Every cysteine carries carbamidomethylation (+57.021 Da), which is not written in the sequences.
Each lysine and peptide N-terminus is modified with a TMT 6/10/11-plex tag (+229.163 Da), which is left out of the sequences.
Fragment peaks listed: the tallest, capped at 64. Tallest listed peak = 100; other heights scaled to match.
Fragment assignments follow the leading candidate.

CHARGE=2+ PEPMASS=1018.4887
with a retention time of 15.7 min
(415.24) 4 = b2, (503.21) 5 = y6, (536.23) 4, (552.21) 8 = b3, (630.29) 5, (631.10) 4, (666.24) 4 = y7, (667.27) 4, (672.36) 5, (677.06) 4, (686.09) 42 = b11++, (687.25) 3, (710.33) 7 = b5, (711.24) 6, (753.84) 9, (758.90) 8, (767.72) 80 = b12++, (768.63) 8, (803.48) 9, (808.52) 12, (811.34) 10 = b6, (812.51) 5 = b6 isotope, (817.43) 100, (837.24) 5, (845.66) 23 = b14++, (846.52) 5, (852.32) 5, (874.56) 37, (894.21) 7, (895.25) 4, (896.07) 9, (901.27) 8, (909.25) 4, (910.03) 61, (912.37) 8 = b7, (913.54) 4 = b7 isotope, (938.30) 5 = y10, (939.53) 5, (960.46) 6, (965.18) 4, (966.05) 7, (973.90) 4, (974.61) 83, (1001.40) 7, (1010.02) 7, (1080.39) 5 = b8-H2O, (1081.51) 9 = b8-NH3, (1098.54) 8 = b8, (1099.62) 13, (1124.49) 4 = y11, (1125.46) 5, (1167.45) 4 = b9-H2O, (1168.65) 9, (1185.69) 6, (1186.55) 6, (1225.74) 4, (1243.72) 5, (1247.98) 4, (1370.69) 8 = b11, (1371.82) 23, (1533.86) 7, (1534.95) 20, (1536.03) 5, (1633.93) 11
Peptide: NAHSATTWSGQYVGGAEA (0.99)
PTMs: only the fixed ones | Elemental formula: C85[13C]4H131N24[15N]O30 | Cleavages seen: 9 of 17 | Neutral mass: 2034.963 Da | Cleavage: one end was not made by the enzyme | Residues whose order the peaks leave open: N1-A2, S4-A5, S9-Q11, V13-G14, G15-A18

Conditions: The sample was taken from Homo sapiens. Conditions of this sample: material: cells (streptavidin-enriched proximity-labeled proteins); genotype: doxycycline-inducible AT1R-APEX overexpression; extract: biotin-streptavidin enrichment; method: TMT multiplexed labeling, Orbitrap. The digesting enzyme was trypsin. MS2 fragmentation method: CID. Fragment tolerance: 0.5 m/z.